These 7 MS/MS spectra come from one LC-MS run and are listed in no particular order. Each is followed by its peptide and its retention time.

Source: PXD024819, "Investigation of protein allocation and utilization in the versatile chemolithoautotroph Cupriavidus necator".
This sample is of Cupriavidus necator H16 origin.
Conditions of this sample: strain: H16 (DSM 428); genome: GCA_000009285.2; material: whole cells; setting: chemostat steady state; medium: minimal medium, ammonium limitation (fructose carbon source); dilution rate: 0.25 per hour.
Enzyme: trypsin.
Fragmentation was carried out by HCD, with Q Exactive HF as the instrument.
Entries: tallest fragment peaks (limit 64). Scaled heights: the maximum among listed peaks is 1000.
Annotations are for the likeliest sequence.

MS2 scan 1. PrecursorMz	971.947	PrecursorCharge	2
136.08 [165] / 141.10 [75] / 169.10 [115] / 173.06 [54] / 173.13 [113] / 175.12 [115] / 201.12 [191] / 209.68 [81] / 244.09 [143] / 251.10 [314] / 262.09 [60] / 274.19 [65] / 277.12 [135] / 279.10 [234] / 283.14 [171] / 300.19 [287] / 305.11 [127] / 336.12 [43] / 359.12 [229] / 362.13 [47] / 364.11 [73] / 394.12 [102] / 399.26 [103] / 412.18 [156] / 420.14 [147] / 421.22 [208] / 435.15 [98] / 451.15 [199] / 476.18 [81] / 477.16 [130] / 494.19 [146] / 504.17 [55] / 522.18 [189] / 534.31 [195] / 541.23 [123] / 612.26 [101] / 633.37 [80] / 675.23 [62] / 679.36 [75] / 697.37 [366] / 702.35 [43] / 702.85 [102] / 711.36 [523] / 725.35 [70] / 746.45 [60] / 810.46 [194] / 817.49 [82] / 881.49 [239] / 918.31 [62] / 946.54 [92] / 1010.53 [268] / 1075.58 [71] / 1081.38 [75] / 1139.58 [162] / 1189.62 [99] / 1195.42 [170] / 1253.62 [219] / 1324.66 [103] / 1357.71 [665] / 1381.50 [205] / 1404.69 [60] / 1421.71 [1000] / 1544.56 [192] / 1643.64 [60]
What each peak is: 136.08 (imm(Y)), 141.10 (AP-CO internal), 169.10 (AP internal), 173.06 (DG internal), 175.12 (y1+), 244.09 (NE internal), 251.10 (a2+), 274.19 (y2+), 279.10 (b2+), 283.14 (PAN internal), 336.12 (YDG internal), 394.12 (b3+), 412.18 (PANE internal), 421.22 (y3+), 451.15 (b4+), 494.19 (a5+), 504.17 (b5-H2O+), 522.18 (b5+), 534.31 (y4+), 541.23 (PANEE internal), 612.26 (PANEEA internal), 633.37 (y5-CH4SO+), 679.36 (y12-CH4SO++), 697.37 (y5+), 702.35 (y12-H2O++), 702.85 (y12-NH3++), 711.36 (y12++), 746.45 (y6-CH4SO+), 810.46 (y6+), 817.49 (y7-CH4SO+), 881.49 (y7+), 946.54 (y8-CH4SO+), 1010.53 (y8+), 1075.58 (y9-CH4SO+), 1139.58 (y9+), 1189.62 (y10-CH4SO+), 1253.62 (y10+), 1324.66 (y11+), 1357.71 (y12-CH4SO+), 1404.69 (y12-NH3+), 1421.71 (y12+)
ID: DYDGAPANEEALYIM(ox)VR
P(correct): 99%
Could also be: none found
RT: 47.3 min

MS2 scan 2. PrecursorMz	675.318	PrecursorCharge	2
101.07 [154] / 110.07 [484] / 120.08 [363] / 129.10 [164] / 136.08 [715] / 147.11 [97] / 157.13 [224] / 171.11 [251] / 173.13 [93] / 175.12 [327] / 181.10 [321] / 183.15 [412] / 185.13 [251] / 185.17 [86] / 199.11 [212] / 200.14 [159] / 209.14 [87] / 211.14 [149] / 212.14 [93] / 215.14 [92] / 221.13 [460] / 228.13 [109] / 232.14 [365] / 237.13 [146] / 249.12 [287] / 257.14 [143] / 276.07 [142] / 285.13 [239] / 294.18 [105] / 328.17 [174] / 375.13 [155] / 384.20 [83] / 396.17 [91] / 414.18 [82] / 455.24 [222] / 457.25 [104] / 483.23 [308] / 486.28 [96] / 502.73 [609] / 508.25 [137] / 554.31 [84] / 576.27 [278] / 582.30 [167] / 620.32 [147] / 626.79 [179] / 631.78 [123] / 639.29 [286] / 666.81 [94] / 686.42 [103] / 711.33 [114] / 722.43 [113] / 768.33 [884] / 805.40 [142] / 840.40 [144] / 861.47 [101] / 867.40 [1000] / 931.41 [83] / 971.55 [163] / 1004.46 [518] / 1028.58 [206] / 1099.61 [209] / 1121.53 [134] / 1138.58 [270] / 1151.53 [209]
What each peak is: 110.07 (imm(H)), 120.08 (imm(F)), 171.11 (a2+), 175.12 (y1+), 181.10 (b2-H2O+), 199.11 (b2+), 209.14 (HV-CO internal), 232.14 (y2+), 237.13 (HV internal), 257.14 (FH-CO internal), 285.13 (FH internal), 328.17 (b3-H2O+), 384.20 (FHV internal), 455.24 (a4+), 483.23 (b4+), 502.73 (y8++), 508.25 (y4+), 554.31 (a5+), 576.27 (y9++), 582.30 (b5+), 626.79 (y10++), 639.29 (y5+), 768.33 (y6+), 867.40 (y7+), 1004.46 (y8+), 1151.53 (y9+)
ID: PTFHVEMFEGR
P(correct): 99%
Could also be: none found
Likely interfering peptide: TFAGPSTGIIVER, 2+, precursor 674.37. Ions: 249.12 (b2+), 686.42 (y6+), 971.55 (y9+), 1028.58 (y10+), 1099.61 (y11+)
RT: 39.5 min

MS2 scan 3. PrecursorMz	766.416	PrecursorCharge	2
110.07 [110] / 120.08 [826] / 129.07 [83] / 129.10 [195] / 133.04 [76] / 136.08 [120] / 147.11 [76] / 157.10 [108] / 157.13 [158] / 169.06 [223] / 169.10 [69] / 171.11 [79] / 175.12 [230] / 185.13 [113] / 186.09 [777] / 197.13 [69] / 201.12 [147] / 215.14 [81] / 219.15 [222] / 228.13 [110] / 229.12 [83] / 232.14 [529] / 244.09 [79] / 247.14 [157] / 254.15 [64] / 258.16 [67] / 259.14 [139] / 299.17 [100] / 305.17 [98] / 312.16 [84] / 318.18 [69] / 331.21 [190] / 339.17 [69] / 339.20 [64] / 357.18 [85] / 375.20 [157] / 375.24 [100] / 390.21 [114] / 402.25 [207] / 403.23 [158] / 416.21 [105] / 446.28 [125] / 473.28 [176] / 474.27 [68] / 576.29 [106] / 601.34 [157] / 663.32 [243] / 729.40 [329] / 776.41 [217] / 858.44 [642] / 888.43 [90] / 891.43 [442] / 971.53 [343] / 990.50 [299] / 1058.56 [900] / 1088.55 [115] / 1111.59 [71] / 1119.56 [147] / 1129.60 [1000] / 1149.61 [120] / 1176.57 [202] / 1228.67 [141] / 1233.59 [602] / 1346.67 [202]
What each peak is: 120.08 (imm(F)), 129.10 (a2+), 157.10 (b2+), 171.11 (VA internal), 175.12 (y1+), 201.12 (SL internal), 219.15 (VF-CO internal), 228.13 (AVG internal), 232.14 (y2+), 247.14 (VF internal), 299.17 (AAVG internal), 318.18 (FVA internal), 331.21 (y3+), 375.24 (a4+), 402.25 (y4+), 403.23 (b4+), 446.28 (a5+), 473.28 (y5+), 474.27 (b5+), 601.34 (y6+), 729.40 (y7+), 858.44 (y8+), 971.53 (y9+), 1058.56 (y10+), 1111.59 (y11-H2O+), 1129.60 (y11+), 1228.67 (y12+)
ID: GVFVASLEQQAAVGR
P(correct): 99%
Could also be: none found
RT: 44.1 min

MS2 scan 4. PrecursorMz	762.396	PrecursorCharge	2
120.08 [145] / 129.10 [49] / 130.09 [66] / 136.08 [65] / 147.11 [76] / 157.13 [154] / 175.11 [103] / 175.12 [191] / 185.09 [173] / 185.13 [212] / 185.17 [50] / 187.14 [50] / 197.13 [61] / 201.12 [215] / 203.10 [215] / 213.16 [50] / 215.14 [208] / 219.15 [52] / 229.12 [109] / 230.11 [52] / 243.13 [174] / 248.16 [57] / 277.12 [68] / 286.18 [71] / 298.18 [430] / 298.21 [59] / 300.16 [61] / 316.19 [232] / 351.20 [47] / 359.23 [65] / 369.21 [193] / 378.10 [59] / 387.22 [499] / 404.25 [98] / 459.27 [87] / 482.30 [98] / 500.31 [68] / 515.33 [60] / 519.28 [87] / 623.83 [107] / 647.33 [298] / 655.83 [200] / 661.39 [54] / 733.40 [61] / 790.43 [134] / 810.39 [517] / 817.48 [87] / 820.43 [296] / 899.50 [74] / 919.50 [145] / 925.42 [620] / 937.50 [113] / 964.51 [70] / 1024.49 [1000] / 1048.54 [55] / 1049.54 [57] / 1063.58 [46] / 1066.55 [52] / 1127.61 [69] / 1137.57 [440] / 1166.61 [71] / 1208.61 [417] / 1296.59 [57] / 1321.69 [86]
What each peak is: 136.08 (imm(Y)), 157.13 (IA-CO internal), 175.11 (a2+), 175.12 (y1+), 185.09 (b2-H2O+), 185.13 (IA internal), 185.17 (IV-CO internal), 187.14 (TI-CO internal), 197.13 (TI-H2O internal), 203.10 (b2+), 213.16 (IV internal), 215.14 (TI internal), 286.18 (TIA internal), 298.18 (b3-H2O+), 298.21 (IAI internal), 316.19 (b3+), 359.23 (a4+), 369.21 (b4-H2O+), 387.22 (b4+), 459.27 (y4+), 482.30 (b5-H2O+), 500.31 (b5+), 647.33 (y6+), 810.39 (y7+), 925.42 (y8+), 1024.49 (y9+), 1137.57 (y10+), 1208.61 (y11+), 1321.69 (y12+)
ID: TTIAIVDYGMGNLR
P(correct): 99%
Could also be: none found
RT: 50.3 min

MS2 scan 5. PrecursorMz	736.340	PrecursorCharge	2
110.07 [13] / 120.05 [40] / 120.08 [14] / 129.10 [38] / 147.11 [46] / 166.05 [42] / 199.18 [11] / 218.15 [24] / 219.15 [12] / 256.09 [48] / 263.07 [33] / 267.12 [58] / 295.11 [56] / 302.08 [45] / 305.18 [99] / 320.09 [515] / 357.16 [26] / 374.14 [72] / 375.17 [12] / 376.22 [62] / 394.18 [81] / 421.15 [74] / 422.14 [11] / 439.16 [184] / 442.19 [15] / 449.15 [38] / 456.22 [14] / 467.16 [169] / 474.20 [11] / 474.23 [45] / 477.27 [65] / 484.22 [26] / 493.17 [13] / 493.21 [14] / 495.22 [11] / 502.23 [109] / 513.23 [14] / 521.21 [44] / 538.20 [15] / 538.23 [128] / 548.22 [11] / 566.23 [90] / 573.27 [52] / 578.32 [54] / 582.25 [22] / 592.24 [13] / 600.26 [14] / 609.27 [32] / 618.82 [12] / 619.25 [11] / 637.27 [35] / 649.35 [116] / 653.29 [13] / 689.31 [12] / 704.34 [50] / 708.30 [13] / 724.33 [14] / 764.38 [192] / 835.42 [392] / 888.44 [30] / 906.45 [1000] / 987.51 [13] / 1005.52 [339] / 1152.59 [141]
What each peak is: 120.08 (imm(F)), 129.10 (y1-H2O+), 147.11 (y1+), 218.15 (y2+), 256.09 (b3-CH4SO+), 263.07 (DM(ox) internal), 267.12 (M(ox)F-CO internal), 295.11 (M(ox)F internal), 302.08 (b3-H2O+), 305.18 (y3+), 320.09 (b3+), 376.22 (y4+), 394.18 (M(ox)FV internal), 439.16 (a4+), 449.15 (b4-H2O+), 467.16 (b4+), 477.27 (y5+), 502.23 (b5-CH4SO+), 538.23 (a5+), 548.22 (b5-H2O+), 566.23 (b5+), 573.27 (b6-CH4SO+), 578.32 (y6+), 609.27 (a6+), 619.25 (b6-H2O+), 637.27 (b6+), 649.35 (y7+), 704.34 (prec-CH4SO++), 708.30 (b7+), 764.38 (y8+), 835.42 (y9+), 888.44 (y10-H2O+), 906.45 (y10+), 987.51 (y11-H2O+), 1005.52 (y11+), 1152.59 (y12+)
ID: GDM(ox)FVAADATTASAK
P(correct): 99%
Could also be: none found
RT: 28.4 min

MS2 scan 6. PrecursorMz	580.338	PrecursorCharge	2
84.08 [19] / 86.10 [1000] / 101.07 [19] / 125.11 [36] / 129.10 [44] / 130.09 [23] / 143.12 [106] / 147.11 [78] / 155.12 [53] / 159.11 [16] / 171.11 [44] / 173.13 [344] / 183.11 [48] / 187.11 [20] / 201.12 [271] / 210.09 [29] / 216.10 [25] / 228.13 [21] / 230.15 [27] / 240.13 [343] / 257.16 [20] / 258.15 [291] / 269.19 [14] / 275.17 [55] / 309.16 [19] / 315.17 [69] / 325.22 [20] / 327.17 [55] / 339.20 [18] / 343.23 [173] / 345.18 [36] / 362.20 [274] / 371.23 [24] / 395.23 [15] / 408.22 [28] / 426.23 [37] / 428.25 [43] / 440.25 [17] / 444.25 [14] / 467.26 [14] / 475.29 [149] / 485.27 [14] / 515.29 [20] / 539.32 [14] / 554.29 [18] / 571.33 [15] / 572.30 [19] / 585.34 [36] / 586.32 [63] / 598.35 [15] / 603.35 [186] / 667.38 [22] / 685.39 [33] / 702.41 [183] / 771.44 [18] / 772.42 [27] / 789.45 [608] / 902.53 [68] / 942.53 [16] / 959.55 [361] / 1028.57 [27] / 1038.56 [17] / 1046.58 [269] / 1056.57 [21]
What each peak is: 84.08 (imm(K-NH3)), 86.10 (imm(L/I)), 101.07 (imm(Q)), 129.10 (y1-H2O+), 130.09 (y1-NH3+), 143.12 (GL-CO internal), 147.11 (y1+), 159.11 (SV-CO internal), 171.11 (GL internal), 173.13 (a2+), 183.11 (b2-H2O+), 187.11 (SV internal), 201.12 (b2+), 216.10 (SQ internal), 228.13 (VQ internal), 230.15 (a3+), 240.13 (b3-H2O+), 257.16 (y2-H2O+), 258.15 (b3+), 275.17 (y2+), 315.17 (SVQ internal), 343.23 (a4+), 345.18 (y3-NH3+), 362.20 (y3+), 371.23 (b4+), 395.23 (y7++), 428.25 (LSVQ internal), 440.25 (b5-H2O+), 475.29 (y4+), 515.29 (y10-NH3++), 539.32 (b6-H2O+), 571.33 (prec-H2O++), 585.34 (y5-H2O+), 586.32 (y5-NH3+), 603.35 (y5+), 667.38 (b7-H2O+), 685.39 (b7+), 702.41 (y6+), 771.44 (y7-H2O+), 772.42 (y7-NH3+), 789.45 (y7+), 902.53 (y8+), 942.53 (y9-NH3+), 959.55 (y9+), 1028.57 (y10-H2O+), 1046.58 (y10+)
ID: LSGLSVQISQK
P(correct): 99%
Could also be: none found
RT: 34.8 min

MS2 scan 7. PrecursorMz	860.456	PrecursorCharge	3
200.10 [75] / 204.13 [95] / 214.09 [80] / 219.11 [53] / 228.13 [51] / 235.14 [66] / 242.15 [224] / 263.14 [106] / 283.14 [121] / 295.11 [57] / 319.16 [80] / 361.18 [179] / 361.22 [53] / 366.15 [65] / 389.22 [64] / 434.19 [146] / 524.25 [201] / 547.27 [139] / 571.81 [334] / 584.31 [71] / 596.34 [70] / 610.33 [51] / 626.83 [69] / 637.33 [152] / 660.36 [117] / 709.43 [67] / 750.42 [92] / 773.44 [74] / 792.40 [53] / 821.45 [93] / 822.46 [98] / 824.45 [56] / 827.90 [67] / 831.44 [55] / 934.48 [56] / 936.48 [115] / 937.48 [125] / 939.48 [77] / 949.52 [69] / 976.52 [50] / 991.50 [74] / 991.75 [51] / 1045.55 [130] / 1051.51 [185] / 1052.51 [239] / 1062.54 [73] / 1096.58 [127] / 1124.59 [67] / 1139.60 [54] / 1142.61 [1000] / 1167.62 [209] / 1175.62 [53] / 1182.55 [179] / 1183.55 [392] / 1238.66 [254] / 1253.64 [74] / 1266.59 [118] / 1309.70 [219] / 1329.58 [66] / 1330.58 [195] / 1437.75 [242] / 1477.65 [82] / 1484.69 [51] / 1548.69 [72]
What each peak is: 200.10 (AQ internal), 204.13 (y2+), 219.11 (FA internal), 235.14 (a2+), 263.14 (b2+), 283.14 (QPG internal), 319.16 (y3+), 434.19 (y4+), 547.27 (y5+), 571.81 (y11++), 584.31 (b10++), 596.34 (PGQSLL internal), 610.33 (b5+), 626.83 (y12-H2O++), 660.36 (y6+), 773.44 (y7+), 949.52 (b8+), 1045.55 (y10+), 1096.58 (b9+), 1124.59 (y11-H2O+), 1142.61 (y11+), 1167.62 (b10+), 1238.66 (b11+), 1253.64 (y12-NH3+), 1309.70 (b12+), 1437.75 (b13+)
ID: VYLPHPELFAAAQPGQSLLIDDGK
P(correct): 99%
Could also be: none found
Likely interfering peptide: AVAFM(ox)MDDALLYGER, 2+, precursor 859.40. Ions: 242.15 (b3+), 361.18 (y3+), 389.22 (b4+), 524.25 (y4+), 637.33 (y5+), 750.42 (y6+), 821.45 (y7+), 936.48 (y8+), 1051.51 (y9+), 1182.55 (y10+), 1329.58 (y11+)
RT: 55.0 min